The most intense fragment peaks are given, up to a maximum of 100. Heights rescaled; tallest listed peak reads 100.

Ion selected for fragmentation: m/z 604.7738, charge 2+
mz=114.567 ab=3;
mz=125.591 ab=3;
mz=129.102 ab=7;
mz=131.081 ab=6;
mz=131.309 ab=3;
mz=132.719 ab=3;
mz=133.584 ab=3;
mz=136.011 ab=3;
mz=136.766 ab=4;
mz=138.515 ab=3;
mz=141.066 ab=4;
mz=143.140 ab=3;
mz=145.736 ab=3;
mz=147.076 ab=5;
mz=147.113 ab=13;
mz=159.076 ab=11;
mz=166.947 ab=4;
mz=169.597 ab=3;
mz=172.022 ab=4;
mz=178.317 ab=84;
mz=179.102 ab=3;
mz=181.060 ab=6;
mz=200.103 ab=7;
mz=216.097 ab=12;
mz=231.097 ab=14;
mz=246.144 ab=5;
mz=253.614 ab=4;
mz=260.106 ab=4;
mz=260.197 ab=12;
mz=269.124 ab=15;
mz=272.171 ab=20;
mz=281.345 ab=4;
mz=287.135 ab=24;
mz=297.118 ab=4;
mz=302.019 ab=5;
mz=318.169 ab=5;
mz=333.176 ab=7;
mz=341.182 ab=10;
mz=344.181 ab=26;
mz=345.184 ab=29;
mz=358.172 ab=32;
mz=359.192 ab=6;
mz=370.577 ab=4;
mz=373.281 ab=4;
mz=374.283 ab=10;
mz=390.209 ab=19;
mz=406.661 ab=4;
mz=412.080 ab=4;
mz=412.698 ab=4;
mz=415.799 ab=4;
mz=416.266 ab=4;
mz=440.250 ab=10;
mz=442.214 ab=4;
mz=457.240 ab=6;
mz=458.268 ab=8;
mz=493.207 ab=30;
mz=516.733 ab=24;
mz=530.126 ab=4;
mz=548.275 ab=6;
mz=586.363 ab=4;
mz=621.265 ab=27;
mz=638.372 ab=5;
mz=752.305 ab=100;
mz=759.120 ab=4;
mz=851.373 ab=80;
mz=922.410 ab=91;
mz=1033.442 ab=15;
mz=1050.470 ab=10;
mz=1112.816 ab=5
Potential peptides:
#1 ASQAVMQC(+57.02)GEK - confident, 99%
PTMs: carbamidomethylation on C8
Elemental formula: C47H81N15O18S2
Theoretical neutral mass: 1207.5325 Da
Error: +0.4 ppm
Matched intensity: 57%
Bond coverage: 8 of 10
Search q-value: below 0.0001
Precursor neutral mass: 1207.533 Da
Order not fixed by the main ion series: A1-S2, G9-E10
Peak labels: 752.305 y_6 | 922.410 y_8 | 851.373 y_7 | 358.172 b_4 | 493.207 y_4 | 621.265 y_5 | 516.733 y_9-H2O++ | 287.135 b_3 | 269.124 b_3-H2O | 1033.442 y_9-NH3 | 147.113 y_1 | 216.097 SQ internal | 159.076 b_2 | 1050.470 y_9 | 129.102 y_1-H2O | 200.103 QA internal | 333.176 y_3 | 131.081 a_2 | 457.240 b_5 | 260.106 MQ internal | 141.066 b_2-H2O

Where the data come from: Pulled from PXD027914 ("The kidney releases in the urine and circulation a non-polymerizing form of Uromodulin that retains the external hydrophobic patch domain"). Protease for the digest: trypsin. Which fragmentation method? HCD.